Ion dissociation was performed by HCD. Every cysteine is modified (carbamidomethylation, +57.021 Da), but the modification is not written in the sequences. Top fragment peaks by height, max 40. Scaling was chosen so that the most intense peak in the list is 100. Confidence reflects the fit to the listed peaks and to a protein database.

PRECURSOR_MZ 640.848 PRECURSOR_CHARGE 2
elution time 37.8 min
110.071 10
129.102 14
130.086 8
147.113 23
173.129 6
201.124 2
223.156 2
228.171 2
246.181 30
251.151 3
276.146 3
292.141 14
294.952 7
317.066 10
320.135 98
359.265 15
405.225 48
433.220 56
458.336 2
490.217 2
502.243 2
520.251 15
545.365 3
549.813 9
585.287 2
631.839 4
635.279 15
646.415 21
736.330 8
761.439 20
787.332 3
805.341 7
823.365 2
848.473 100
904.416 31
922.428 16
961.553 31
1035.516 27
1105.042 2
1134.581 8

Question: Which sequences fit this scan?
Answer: [-17.0265]-QAHISDTSVIVK, probability 0.99

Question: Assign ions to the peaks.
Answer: 110.071 (immonium H), 129.102 (y1-18), 130.086 (y1-17), 147.113 (y1), 173.129 (IS-28 internal), 201.124 (IS internal), 223.156 (HI-28 internal), 228.171 (y2-18), 246.181 (y2), 251.151 (HI internal), 292.141 (a3), 320.135 (b3), 359.265 (y3), 405.225 (a4), 433.220 (b4), 458.336 (y4), 502.243 (b5-18), 520.251 (b5), 545.365 (y5), 549.813 (y10(2+)), 631.839 (precursor-18(2+)), 635.279 (b6), 646.415 (y6), 736.330 (b7), 761.439 (y7), 805.341 (b8-18), 823.365 (b8), 848.473 (y8), 904.416 (b9-18), 922.428 (b9), 961.553 (y9), 1035.516 (b10), 1134.581 (b11)